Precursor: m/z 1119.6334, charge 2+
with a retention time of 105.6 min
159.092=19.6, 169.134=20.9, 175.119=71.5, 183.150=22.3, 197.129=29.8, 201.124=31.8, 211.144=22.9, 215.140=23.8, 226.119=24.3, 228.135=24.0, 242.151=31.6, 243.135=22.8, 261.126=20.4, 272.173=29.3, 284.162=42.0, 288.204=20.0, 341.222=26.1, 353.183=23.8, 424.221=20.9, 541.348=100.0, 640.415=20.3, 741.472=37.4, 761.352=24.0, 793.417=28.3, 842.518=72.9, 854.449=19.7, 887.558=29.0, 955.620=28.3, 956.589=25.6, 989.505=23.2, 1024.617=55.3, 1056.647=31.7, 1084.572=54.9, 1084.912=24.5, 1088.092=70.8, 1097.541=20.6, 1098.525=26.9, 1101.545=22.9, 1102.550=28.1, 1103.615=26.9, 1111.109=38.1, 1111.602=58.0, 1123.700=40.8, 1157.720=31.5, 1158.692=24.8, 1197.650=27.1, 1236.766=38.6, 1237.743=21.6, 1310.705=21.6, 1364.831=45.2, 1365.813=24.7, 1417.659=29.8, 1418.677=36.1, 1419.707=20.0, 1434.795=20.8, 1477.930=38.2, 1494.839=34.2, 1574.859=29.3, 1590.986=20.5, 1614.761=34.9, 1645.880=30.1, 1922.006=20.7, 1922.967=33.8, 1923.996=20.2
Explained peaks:
y7	887.558
y8	1024.617
y9	1123.700
y10	1236.766
y11	1364.831
y12	1477.930
y13	1590.986
b7	761.352
b11-NH3	1197.650
b15-NH3 2+	854.449
precursor-NH3 2+	1111.109
precursor-NH3 2+ M+1	1111.602
Putative peptide: GFNDDVLLQIVHFLLNRPK [90%]
PTMs: none; Chemical formula: C104H164N28O27; Calculated mass: 2237.2321 Da; Cleavages seen: 7 of 18; Protein: Large ribosomal subunit protein mL65 (MRPS30, Q9NP92); Position in protein: 412-430; Residues whose order the peaks leave open: G1-V6, F13-K19

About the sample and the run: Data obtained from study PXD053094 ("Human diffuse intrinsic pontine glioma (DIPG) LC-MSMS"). The sample was taken from Homo sapiens. Sample details: material: anti-Flag immunoprecipitate from whole-cell lysate; extract: Flag affinity pull-down, SDS-PAGE gel bands. Digestion was done with trypsin. Measured on Q Exactive HF (HCD).